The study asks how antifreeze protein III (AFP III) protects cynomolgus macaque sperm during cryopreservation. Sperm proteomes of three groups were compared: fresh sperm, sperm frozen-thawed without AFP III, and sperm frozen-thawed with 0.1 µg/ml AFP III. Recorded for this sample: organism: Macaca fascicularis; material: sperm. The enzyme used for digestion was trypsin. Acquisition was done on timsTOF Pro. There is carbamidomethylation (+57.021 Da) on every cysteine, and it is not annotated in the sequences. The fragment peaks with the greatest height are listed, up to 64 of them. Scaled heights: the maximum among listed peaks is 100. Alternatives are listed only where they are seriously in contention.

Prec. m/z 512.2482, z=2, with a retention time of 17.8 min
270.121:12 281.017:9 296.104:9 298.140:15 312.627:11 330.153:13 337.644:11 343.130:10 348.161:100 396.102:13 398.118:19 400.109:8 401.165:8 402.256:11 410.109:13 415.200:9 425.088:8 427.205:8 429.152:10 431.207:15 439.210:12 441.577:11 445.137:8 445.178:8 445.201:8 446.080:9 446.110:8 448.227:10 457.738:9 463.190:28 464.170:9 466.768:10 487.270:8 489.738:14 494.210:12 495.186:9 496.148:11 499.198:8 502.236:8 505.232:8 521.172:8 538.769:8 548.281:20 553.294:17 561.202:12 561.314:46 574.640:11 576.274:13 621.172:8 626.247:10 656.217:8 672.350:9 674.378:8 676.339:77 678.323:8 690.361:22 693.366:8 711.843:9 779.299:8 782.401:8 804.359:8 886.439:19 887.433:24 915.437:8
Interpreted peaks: b3-H2O (330.153), b3 (348.161), y3-NH3 (431.207), b4-H2O (445.178), y3 (448.227), b4 (463.190), a5 (548.281), y4 (561.314), b5 (576.274), y5 (676.339), y7 (886.439)
Leading candidate: HD[Dehydrated]LDLICR
Confidence: very likely
Modifications: dehydration on D2
Calculated monoisotopic mass: 1022.4967 Da
Precursor error: -14.5 ppm
Backbone bonds with an ion: 4 of 7
Observed mass: 1022.482 Da